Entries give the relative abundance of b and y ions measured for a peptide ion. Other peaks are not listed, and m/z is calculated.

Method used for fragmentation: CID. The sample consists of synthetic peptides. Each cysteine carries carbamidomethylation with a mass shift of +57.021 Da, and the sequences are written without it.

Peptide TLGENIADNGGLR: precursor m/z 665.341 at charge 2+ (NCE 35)
702.353 = 1.00 = y7; 1115.544 = 0.36 = y11; 631.316 = 0.27 = y6; 929.480 = 0.27 = y9;
628.330 = 0.25 = b6; 558.276 = 0.21 = y11^2+; 516.289 = 0.20 = y5; 815.437 = 0.19 = y8;
401.203 = 0.13 = b4; 402.246 = 0.08 = y4; 814.394 = 0.08 = b8; 215.139 = 0.07 = b2;
288.203 = 0.06 = y2; 699.367 = 0.06 = b7; 515.246 = 0.05 = b5; 1058.522 = 0.05 = y10;
345.224 = 0.03 = y3; 614.818 = 0.03 = y12^2+; 928.437 = 0.03 = b9; 1155.564 = 0.03 = b12;
272.160 = 0.02 = b3; 465.244 = 0.02 = y9^2+; 529.765 = 0.02 = y10^2+; 1042.480 = 0.01 = b11

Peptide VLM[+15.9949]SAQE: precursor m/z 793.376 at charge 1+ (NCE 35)
646.323 = 1.00 = b6; 518.264 = 0.89 = b5; 581.224 = 0.25 = y5; 434.188 = 0.19 = y4;
360.195 = 0.15 = b3; 447.227 = 0.09 = b4; 276.119 = 0.04 = y2; 347.156 = 0.03 = y3;
694.308 = 0.02 = y6

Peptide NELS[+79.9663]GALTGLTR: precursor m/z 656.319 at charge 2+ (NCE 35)
547.320 = 1.00 = y5; 446.272 = 0.70 = y4; 534.776 = 0.53 = y10^2+; 955.461 = 0.49 = y9;
1068.545 = 0.40 = y10; 276.167 = 0.35 = y2; 788.462 = 0.34 = y8; 357.177 = 0.31 = b3;
244.093 = 0.26 = b2; 389.251 = 0.21 = y3; 599.297 = 0.16 = y11^2+; 866.366 = 0.16 = b8;
524.175 = 0.15 = b4; 581.197 = 0.14 = b5; 660.404 = 0.12 = y6; 765.318 = 0.12 = b7;
731.441 = 0.11 = y7; 1137.519 = 0.07 = b11; 1036.471 = 0.04 = b10; 366.224 = 0.03 = y7^2+;
923.387 = 0.03 = b9

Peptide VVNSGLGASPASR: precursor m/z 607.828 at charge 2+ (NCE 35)
645.331 = 1.00 = y7; 517.273 = 0.60 = y5; 430.241 = 0.43 = y4; 570.325 = 0.42 = b6;
508.760 = 0.31 = y11^2+; 588.310 = 0.29 = y6; 698.383 = 0.25 = b8; 758.416 = 0.22 = y8;
815.437 = 0.21 = y9; 785.415 = 0.19 = b9; 1016.512 = 0.18 = y11; 902.469 = 0.14 = y10;
558.294 = 0.13 = y12^2+; 457.241 = 0.10 = b5; 627.346 = 0.09 = b7; 400.219 = 0.08 = b4;
313.187 = 0.07 = b3; 199.144 = 0.04 = b2; 262.151 = 0.04 = y2; 408.222 = 0.03 = y9^2+;
451.738 = 0.03 = y10^2+; 953.505 = 0.03 = b11; 1040.537 = 0.03 = b12; 379.711 = 0.02 = y8^2+;
882.468 = 0.02 = b10; 294.659 = 0.01 = y6^2+; 323.169 = 0.01 = y7^2+; 333.188 = 0.01 = y3

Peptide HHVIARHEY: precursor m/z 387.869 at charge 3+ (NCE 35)
490.762 = 1.00 = b8^2+; 512.770 = 0.77 = y8^2+; 426.241 = 0.69 = b7^2+; 357.712 = 0.52 = b6^2+;
311.124 = 0.39 = y2; 275.125 = 0.34 = b2; 182.081 = 0.31 = y1; 444.240 = 0.26 = y7^2+;
675.321 = 0.22 = y5; 374.194 = 0.20 = b3; 788.405 = 0.09 = y6; 487.278 = 0.07 = b4;
714.416 = 0.06 = b6; 887.473 = 0.06 = y7; 138.066 = 0.05 = b2^2+; 187.600 = 0.04 = b3^2+;
244.142 = 0.04 = b4^2+; 338.164 = 0.04 = y5^2+; 394.706 = 0.03 = y6^2+; 279.661 = 0.02 = b5^2+;
604.284 = 0.02 = y4

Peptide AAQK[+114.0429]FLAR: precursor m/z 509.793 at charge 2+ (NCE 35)
438.756 = 1.00 = y6^2+; 246.156 = 0.76 = y2; 748.446 = 0.75 = y5; 773.430 = 0.66 = b6;
359.240 = 0.49 = y3; 844.468 = 0.42 = b7; 175.119 = 0.35 = y1; 474.275 = 0.33 = y7^2+;
660.346 = 0.26 = b5; 876.505 = 0.17 = y6; 271.140 = 0.14 = b3; 506.309 = 0.11 = y4;
374.727 = 0.08 = y5^2+; 422.737 = 0.05 = b7^2+; 387.219 = 0.04 = b6^2+; 330.677 = 0.03 = b5^2+;
253.658 = 0.02 = y4^2+

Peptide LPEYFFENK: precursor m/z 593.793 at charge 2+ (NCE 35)
537.267 = 1.00 = y4; 847.398 = 0.14 = y6; 976.441 = 0.14 = y7; 684.335 = 0.11 = y5;
926.429 = 0.06 = b7; 1073.494 = 0.06 = y8; 261.156 = 0.05 = y2; 390.198 = 0.04 = y3;
340.187 = 0.03 = b3; 211.144 = 0.02 = b2; 503.250 = 0.02 = b4; 650.318 = 0.02 = b5;
797.387 = 0.02 = b6